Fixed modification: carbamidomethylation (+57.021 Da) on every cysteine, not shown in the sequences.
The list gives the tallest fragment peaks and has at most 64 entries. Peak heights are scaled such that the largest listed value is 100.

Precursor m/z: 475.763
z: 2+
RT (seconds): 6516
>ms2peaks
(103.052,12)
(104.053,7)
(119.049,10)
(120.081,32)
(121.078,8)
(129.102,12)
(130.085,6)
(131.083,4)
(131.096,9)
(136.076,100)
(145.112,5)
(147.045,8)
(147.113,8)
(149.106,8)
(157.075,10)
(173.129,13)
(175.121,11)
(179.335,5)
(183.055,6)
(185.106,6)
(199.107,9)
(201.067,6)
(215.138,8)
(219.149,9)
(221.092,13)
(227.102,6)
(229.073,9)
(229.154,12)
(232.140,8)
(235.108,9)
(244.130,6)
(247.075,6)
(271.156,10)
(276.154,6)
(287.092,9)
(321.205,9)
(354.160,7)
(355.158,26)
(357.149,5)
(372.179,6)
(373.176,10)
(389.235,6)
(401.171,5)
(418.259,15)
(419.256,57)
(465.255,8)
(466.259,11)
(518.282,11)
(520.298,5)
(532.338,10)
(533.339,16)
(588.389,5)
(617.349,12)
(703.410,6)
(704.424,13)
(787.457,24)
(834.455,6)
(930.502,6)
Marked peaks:
129.102: y1-H2O
130.085: y1-NH3
136.076: imm(Y)
147.113: y1
221.092: b2
276.154: y2
372.179: int ELE
389.235: y3
518.282: y4
617.349: y5
787.457: y7
Putative peptide: YGLVELEK (almost certain, 99%)
Mods: none; Calculated monoisotopic mass: 949.5120 Da; Share of listed intensity explained: 30%; Bond coverage: 7 of 7; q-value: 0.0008; Precursor neutral mass: 949.511 Da

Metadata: The sample was prepared from Physcomitrium patens. Experimental condition: material: protonema; treatment: low light; mixed genotypes: wild type background (plastid roGFP2 sensor line) and gr1 knockout. Digestion of the proteins employed trypsin. Spectra from Q Exactive, fragmentation method HCD.